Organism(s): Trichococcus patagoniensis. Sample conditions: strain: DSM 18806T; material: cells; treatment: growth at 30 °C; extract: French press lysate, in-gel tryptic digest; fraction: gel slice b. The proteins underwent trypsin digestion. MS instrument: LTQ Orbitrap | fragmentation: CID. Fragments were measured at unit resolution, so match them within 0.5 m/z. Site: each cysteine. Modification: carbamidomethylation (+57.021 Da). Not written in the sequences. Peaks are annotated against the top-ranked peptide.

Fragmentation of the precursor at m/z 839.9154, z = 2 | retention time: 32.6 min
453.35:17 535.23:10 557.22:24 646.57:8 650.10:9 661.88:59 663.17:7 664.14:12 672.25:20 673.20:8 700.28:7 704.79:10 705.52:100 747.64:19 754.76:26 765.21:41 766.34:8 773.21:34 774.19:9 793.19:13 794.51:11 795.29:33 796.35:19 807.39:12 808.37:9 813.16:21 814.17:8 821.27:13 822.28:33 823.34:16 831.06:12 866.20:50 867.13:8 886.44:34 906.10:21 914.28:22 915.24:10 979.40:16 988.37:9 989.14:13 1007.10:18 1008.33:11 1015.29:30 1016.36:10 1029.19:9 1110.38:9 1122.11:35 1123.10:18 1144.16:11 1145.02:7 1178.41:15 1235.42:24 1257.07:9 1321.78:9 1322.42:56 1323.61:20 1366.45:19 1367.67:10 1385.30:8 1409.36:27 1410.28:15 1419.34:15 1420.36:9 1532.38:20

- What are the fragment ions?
  y5 at 557.22, y6 +D at 672.25, y7 +T at 773.21, y8 +I at 886.44, y9 +E at 1015.29, y10 +Y at 1178.41, y11 +G at 1235.42, y12 +M at 1366.45, y13++ +Q at 747.64, b6 at 664.14, b7 +E at 793.19, b8 +I at 906.10, b10 +TD at 1122.11, b13 +PAE at 1419.34, b14 +I at 1532.38, parent-H2O++ at 831.06, y6 iso1 at 673.20, y7 iso1 at 774.19, y9 iso1 at 1016.36, b10 iso1 at 1123.10, b13 iso1 at 1420.36

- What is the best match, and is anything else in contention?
  IAQMGYEITDPAEIK
Chance of being right: 90%

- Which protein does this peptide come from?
  2-isopropylmalate synthase (leuA, A0A2T5IAV5), residues 343 to 357.